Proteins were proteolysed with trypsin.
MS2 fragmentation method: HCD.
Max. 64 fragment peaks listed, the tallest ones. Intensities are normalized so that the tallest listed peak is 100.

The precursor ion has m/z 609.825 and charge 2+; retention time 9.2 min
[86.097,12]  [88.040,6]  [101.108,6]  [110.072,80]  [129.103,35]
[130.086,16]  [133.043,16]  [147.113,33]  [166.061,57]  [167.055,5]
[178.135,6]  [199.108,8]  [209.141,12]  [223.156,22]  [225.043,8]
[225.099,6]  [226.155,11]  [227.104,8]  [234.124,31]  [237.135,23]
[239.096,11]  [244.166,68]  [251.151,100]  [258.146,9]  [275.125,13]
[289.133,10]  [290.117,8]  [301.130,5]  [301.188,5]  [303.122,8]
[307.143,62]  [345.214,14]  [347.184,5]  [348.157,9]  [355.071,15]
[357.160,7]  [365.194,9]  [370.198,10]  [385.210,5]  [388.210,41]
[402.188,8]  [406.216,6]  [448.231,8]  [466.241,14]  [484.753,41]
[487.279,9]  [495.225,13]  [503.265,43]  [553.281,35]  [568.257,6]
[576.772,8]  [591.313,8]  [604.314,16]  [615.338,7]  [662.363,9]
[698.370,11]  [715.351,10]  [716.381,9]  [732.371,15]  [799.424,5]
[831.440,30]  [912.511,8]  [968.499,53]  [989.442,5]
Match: IHHVQTPVC[+57.0215]K, secure, 99%
PTMs: carbamidomethylation on C9; Elemental formula: C53H87N17O14S; Calculated mass: 1217.6339 Da; Bonds covered: 9 of 9; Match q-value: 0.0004; Peptide ends: one end was not made by the enzyme; Stretches of unproven order: none
Fragment annotation: y1+ +K = 147.113, y2+ +C[+57.0215] = 307.143, y3+ +V = 406.216, y4+ +P = 503.265, y5+ +T = 604.314, y6+ +Q = 732.371, y7+ +V = 831.440, y8+ +H = 968.499, y8++ = 484.753, y9++ +H = 553.281, b2+ +IH = 251.151, b3+ +H = 388.210, b4+ +V = 487.279, b5+ +Q = 615.338, b6+ +T = 716.381, b8+ +PV = 912.511, y1-H2O+ = 129.103, y1-NH3+ = 130.086, y2-H2O+ = 289.133, y2-NH3+ = 290.117, y6-NH3+ = 715.351, b3-H2O+ = 370.198, b6-H2O+ = 698.370, a2+ = 223.156, int. TP = 199.108, int. HV-CO = 209.141, int. HV = 237.135, int. HH = 275.125, int. PVC[+57.0215] = 357.160, int. HVQ = 365.194, int. HVQT = 466.241, imm L/I = 86.097, imm K = 101.108, imm H = 110.072, imm C(cam) = 133.043